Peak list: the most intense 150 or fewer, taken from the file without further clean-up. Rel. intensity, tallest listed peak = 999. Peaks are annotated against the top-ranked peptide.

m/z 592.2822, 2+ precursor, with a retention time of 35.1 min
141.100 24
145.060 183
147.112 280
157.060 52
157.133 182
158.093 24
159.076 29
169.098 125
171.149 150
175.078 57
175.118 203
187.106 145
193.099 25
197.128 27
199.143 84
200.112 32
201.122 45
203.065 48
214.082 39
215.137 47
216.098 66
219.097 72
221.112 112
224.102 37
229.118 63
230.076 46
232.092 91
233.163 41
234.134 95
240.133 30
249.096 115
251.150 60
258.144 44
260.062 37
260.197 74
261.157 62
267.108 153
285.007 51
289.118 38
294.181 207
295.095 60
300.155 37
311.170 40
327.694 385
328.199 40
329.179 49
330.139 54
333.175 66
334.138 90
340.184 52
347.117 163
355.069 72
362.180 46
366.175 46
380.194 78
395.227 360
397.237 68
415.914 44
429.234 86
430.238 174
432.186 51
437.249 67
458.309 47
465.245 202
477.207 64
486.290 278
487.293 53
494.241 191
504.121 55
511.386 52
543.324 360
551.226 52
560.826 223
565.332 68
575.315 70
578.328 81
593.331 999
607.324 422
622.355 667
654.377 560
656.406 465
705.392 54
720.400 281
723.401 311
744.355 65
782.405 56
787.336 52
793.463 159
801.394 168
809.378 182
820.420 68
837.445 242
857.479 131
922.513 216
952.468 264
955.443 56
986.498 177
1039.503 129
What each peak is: 147.112 -> y1 +K | 294.181 -> y2 +F | 395.227 -> y3 +T | 565.332 -> y5 +GI | 622.355 -> y6 +G | 723.401 -> y7 +T | 837.445 -> y8 +N | 952.468 -> y9 +D | 1039.503 -> y10 +S | 145.060 -> b2 +SG | 232.092 -> b3 +S | 347.117 -> b4 +D | 705.392 -> y7-18 | 820.420 -> y8-17 | 214.082 -> b3-18 | 216.098 -> internal TGG | 329.179 -> internal TGGI | 330.139 -> internal NTGG
Best hit: SGSDNTGGITFK
Confidence in the match: 0.99
Mods: none
Calculated monoisotopic mass: 1182.5517 Da
Matched intensity: 25%
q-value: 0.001
Measured neutral mass: 1182.550 Da
Peptide ends: one end was not made by the enzyme
Stretches of unproven order: S1-G2, G8-I9

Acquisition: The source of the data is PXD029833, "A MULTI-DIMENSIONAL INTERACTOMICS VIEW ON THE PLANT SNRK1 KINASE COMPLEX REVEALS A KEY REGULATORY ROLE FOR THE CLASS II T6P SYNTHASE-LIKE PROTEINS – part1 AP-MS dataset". The sample was taken from Arabidopsis thaliana. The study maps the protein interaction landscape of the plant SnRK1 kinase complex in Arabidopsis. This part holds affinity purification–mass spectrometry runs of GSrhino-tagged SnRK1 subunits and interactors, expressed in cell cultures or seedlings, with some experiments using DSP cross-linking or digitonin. Digestion of the proteins employed trypsin.